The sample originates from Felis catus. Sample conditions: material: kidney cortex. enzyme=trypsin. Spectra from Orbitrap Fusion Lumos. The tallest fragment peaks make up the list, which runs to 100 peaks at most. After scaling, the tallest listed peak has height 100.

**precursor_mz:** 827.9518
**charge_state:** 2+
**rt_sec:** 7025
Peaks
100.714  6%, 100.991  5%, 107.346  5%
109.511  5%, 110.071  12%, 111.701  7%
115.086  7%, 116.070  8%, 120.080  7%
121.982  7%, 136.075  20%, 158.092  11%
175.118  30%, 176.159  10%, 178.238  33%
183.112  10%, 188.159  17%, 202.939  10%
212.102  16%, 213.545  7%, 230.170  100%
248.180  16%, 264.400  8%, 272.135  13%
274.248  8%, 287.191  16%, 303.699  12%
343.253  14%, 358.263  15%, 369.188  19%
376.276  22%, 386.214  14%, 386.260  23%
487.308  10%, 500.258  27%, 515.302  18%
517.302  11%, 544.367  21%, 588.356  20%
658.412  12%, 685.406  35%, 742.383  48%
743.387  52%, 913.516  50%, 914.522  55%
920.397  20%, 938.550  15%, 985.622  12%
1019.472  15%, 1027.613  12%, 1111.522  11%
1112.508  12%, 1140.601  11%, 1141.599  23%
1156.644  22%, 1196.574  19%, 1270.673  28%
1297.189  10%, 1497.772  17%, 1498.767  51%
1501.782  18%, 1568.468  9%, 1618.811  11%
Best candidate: (tmt)-GVEGLIDIENPNR
Estimated probability: 0.99
Modified residues: a TMT 6/10/11-plex tag on the N-terminus | Elemental formula: C68[13C]4H120N19[15N]O24 | Calculated mass: 1653.8889 Da | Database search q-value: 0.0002 | Source protein: Casein kinase substrate phosphoprotein PP28 domain-containing protein (PDAP1, A0ABI7WC42) | Residues: 185-197 | Organism: Felis catus | Neutral mass: 1653.889 Da
Identified fragments: y1 = 175.118, y3 = 386.214, y4 = 500.258, y6 = 742.383, y10 = 1140.601, b1 = 287.191, b2 = 386.260, b3 = 515.302, b5 = 685.406, b7 = 913.516, y1-NH3 = 158.092, y2-NH3 = 272.135, y3-NH3 = 369.188, a2 = 358.263, a3 = 487.308, whole tag = 230.170, b7 isotope = 914.522